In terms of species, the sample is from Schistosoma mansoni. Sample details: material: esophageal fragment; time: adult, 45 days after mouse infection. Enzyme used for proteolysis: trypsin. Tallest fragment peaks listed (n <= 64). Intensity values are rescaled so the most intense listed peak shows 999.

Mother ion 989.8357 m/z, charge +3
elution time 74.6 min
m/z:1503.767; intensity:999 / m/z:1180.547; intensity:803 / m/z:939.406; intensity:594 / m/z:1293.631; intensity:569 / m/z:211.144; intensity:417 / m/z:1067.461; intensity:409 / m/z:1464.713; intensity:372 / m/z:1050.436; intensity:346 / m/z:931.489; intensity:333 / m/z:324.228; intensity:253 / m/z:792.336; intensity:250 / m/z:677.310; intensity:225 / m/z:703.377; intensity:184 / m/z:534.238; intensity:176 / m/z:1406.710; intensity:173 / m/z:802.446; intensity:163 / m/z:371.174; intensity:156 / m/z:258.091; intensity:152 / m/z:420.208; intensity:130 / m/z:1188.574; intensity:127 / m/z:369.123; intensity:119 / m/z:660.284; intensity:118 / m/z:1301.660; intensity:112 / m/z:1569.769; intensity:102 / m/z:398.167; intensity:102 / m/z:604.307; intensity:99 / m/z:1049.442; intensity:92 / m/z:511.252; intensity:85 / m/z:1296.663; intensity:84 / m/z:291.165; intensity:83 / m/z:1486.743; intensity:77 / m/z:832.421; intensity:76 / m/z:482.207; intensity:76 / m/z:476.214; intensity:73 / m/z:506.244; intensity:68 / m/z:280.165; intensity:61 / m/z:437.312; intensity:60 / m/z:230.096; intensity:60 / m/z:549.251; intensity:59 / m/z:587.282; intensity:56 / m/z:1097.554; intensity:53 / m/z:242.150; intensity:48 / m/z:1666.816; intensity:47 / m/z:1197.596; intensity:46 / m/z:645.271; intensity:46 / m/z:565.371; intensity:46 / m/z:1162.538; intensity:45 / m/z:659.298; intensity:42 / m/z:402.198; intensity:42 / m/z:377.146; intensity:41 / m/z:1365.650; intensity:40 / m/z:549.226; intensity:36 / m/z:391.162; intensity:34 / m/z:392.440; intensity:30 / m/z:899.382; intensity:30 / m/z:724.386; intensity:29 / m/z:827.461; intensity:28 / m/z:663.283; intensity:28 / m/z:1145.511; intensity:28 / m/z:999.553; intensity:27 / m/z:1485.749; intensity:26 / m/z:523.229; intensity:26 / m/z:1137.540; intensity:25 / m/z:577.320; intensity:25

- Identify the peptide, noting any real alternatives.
  1. VKDFNVVEPC(cam)LYPIIIQFDQEEGSK | 0.99

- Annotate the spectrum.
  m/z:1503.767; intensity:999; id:y13 / m/z:1180.547; intensity:803; id:y10 / m/z:939.406; intensity:594; id:y8 / m/z:1293.631; intensity:569; id:y11 / m/z:211.144; intensity:417; id:b2-NH3 / m/z:1067.461; intensity:409; id:y9 / m/z:1464.713; intensity:372; id:b12 / m/z:1050.436; intensity:346; id:y9-NH3 / m/z:931.489; intensity:333; id:b8 / m/z:324.228; intensity:253; id:internal PII / m/z:792.336; intensity:250; id:y7 / m/z:677.310; intensity:225; id:y6 / m/z:703.377; intensity:184; id:b6 / m/z:534.238; intensity:176; id:y9²⁺ / m/z:1406.710; intensity:173; id:y12 / m/z:802.446; intensity:163; id:b7 / m/z:371.174; intensity:156; id:internal PC(cam)L / m/z:258.091; intensity:152; id:internal PC(cam) / m/z:420.208; intensity:130; id:y4 / m/z:1188.574; intensity:127; id:b10 / m/z:369.123; intensity:119; id:? / m/z:660.284; intensity:118; id:y6-NH3 / m/z:1301.660; intensity:112; id:b11 / m/z:1569.769; intensity:102; id:? / m/z:398.167; intensity:102; id:? / m/z:604.307; intensity:99; id:b5 / m/z:1049.442; intensity:92; id:? / m/z:511.252; intensity:85; id:? / m/z:1296.663; intensity:84; id:? / m/z:291.165; intensity:83; id:y3 / m/z:1486.743; intensity:77; id:y13-NH3 / m/z:832.421; intensity:76; id:? / m/z:482.207; intensity:76; id:? / m/z:476.214; intensity:73; id:internal DFNV / m/z:506.244; intensity:68; id:? / m/z:280.165; intensity:61; id:? / m/z:437.312; intensity:60; id:internal PIII / m/z:230.096; intensity:60; id:internal PC(cam)-CO / m/z:549.251; intensity:59; id:y5 / m/z:587.282; intensity:56; id:b5-NH3 / m/z:1097.554; intensity:53; id:? / m/z:242.150; intensity:48; id:internal IQ / m/z:1666.816; intensity:47; id:? / m/z:1197.596; intensity:46; id:? / m/z:645.271; intensity:46; id:? / m/z:565.371; intensity:46; id:internal PIIIQ / m/z:1162.538; intensity:45; id:y10-H2O / m/z:659.298; intensity:42; id:y6-H2O / m/z:402.198; intensity:42; id:y4-H2O / m/z:377.146; intensity:41; id:internal DFN / m/z:1365.650; intensity:40; id:? / m/z:549.226; intensity:36; id:? / m/z:391.162; intensity:34; id:internal QFD / m/z:392.440; intensity:30; id:? / m/z:899.382; intensity:30; id:? / m/z:724.386; intensity:29; id:? / m/z:827.461; intensity:28; id:? / m/z:663.283; intensity:28; id:? / m/z:1145.511; intensity:28; id:? / m/z:999.553; intensity:27; id:? / m/z:1485.749; intensity:26; id:y13-H2O / m/z:523.229; intensity:26; id:? / m/z:1137.540; intensity:25; id:? / m/z:577.320; intensity:25; id:?
Further peaks fit a co-eluting peptide: DPANIPWDKDGAEYVVESTGVFTTIDK [z=3] - 398.167 is b4; 511.252 is b5; 577.320 is y5; 724.386 is y6; 1197.596 is y11; 1296.663 is y12